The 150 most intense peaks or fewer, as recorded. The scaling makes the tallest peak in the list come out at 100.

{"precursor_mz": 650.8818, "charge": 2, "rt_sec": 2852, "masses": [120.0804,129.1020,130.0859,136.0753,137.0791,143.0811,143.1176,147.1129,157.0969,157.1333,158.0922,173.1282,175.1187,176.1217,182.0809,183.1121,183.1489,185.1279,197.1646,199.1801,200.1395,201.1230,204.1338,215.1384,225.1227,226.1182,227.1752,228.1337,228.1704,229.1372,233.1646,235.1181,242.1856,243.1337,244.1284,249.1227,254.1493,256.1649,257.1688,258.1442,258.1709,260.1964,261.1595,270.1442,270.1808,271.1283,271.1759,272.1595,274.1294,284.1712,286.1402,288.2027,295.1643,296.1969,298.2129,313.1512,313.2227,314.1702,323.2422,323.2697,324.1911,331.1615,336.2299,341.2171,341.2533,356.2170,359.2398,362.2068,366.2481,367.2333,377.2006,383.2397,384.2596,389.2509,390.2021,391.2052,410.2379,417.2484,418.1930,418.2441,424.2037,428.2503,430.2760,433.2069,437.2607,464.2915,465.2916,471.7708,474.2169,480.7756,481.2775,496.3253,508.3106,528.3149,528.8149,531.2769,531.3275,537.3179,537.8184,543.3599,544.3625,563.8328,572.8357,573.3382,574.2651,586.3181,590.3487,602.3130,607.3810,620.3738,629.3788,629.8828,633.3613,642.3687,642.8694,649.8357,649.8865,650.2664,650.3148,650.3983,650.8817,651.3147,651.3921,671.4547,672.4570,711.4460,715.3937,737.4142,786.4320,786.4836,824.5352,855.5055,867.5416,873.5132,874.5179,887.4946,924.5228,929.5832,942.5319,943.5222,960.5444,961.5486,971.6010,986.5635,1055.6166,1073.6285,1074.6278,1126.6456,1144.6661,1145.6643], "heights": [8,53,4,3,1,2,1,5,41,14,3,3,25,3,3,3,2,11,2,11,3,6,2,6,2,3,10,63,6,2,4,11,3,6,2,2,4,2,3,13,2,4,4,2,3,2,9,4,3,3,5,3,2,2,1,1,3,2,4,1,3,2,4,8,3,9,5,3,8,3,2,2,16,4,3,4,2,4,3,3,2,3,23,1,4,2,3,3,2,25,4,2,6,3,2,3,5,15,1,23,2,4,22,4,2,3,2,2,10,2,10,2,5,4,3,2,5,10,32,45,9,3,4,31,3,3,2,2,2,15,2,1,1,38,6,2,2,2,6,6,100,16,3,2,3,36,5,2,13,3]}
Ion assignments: 129.1020 a1+; 143.0811 internal-AA; 157.0969 b1+; 157.1333 internal-AL-CO; 158.0922 y1-NH3+; 173.1282 internal-LS-CO; 175.1187 y1+; 176.1217 y1+ M+1; 183.1121 internal-LS-H2O; 185.1279 internal-AL; 200.1395 a2+; 201.1230 internal-LS; 228.1337 b2+; 229.1372 b2+ M+1; 242.1856 internal-KI; 244.1284 internal-DK; 254.1493 internal-ALS-H2O; 256.1649 internal-IAA; 271.1759 y2-NH3+; 272.1595 internal-ALS; 288.2027 y2+; 313.1512 internal-SDK-H2O; 313.2227 a3+; 331.1615 internal-SDK; 336.2299 y6++; 341.2171 b3+; 359.2398 y3+; 384.2596 internal-KIAA; 410.2379 b4-H2O+; 418.1930 internal-SSDK; 428.2503 b4+; 430.2760 y4+; 437.2607 y8++; 480.7756 y9++; 481.2775 y9++ M+1; 528.3149 y10-H2O++; 528.8149 y10-H2O++ M+1; 537.3179 y10++; 537.8184 y10++ M+1; 543.3599 y5+; 544.3625 y5+ M+1; 572.8357 y11++; 573.3382 y11++ M+1; 642.3687 p-NH3++; 642.8694 p-NH3++ M+1; 650.8817 p++; 671.4547 y6+; 672.4570 y6+ M+1; 786.4836 y7+; 855.5055 y8-H2O+; 873.5132 y8+; 874.5179 y8+ M+1; 942.5319 b9+; 943.5222 y9-NH3+; 960.5444 y9+; 961.5486 y9+ M+1; 1055.6166 y10-H2O+; 1073.6285 y10+; 1074.6278 y10+ M+1; 1126.6456 b11+; 1144.6661 y11+; 1145.6643 y11+ M+1
Possible sequences:
* [Carbamyl]-LALSSDKIAALR 99%
Cleavages seen: 11 of 11
Protein: COMM domain-containing protein 8 (COMMD8, Q9NX08)
Position in protein: 126-137
Protein's organism: Homo sapiens
Measured neutral mass: 1299.749 Da
Order not shown by the fragments: none

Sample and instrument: Origin (species): Homo sapiens. Experimental condition: clinical group: histologically normal; time: adult; material: natural killer cells; extract: basic reversed-phase peptide fractionation; method: basic reversed-phase fractionation, LTQ Orbitrap Elite; fraction: 15. Protein digestion was performed with trypsin. For these spectra the fragmentation method was HCD.